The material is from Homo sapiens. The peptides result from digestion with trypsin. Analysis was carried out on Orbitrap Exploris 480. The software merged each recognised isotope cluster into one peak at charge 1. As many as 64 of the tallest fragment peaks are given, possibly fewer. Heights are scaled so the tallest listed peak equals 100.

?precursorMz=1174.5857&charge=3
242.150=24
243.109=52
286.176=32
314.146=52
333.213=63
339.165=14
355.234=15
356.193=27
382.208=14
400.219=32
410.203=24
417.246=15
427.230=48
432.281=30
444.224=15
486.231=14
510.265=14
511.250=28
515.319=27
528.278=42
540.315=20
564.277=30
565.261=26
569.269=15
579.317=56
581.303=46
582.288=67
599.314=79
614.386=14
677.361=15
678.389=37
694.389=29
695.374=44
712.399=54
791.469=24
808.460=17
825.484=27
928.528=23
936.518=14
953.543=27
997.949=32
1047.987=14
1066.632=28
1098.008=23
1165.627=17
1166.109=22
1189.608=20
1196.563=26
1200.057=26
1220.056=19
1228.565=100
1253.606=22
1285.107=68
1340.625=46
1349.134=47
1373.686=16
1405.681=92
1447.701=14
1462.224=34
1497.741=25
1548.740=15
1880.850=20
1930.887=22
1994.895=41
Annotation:
int LQ: 242.150
int NQ: 243.109
b3: 286.176
int NQA: 314.146
y3: 333.213
int ILQ: 355.234
int LNQ: 356.193
b4-H2O: 382.208
b4: 400.219
int ALNQ: 427.230
y4: 432.281
b5-H2O: 510.265
b5-NH3: 511.250
y5-CH4SO: 515.319
b5: 528.278
y5: 579.317
b6-H2O: 581.303
b6-NH3: 582.288
b6: 599.314
y6-CH4SO: 614.386
y6: 678.389
b7-H2O: 694.389
b7-NH3: 695.374
b7: 712.399
y7: 791.469
b8-NH3: 808.460
b8: 825.484
y8: 928.528
b9-NH3: 936.518
b9: 953.543
y16^2: 997.949
b10: 1066.632
y18^2: 1098.008
y10: 1189.608
y21-CH4SO^2: 1196.563
y20^2: 1200.057
y21-NH3^2: 1220.056
y21^2: 1228.565
y22^2: 1285.107
y23-NH3^2: 1340.625
y23^2: 1349.134
y24-CH4SO^2: 1373.686
y24^2: 1405.681
y12: 1447.701
y25^2: 1462.224
y26^2: 1497.741
y13: 1548.740
y15: 1880.850
y16-CH4SO: 1930.887
y16: 1994.895
Possible sequences:
1. TALNQAILQLGGFTVNNW[+31.9898]TEEC[+57.0215]THLVM[+15.9949]VSVK 85%
2. anything else 15%
Modifications: dioxidation on W18, carbamidomethylation on C22 and oxidation on M27
Molecular formula: C153H245N41O50S2
Share of listed intensity explained: 87%
Bond coverage: 21 of 30
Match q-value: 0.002
Source protein: Nibrin (NBN, O60934)
Protein positions: 126-156
Species: Homo sapiens
Precursor neutral mass: 3520.735 Da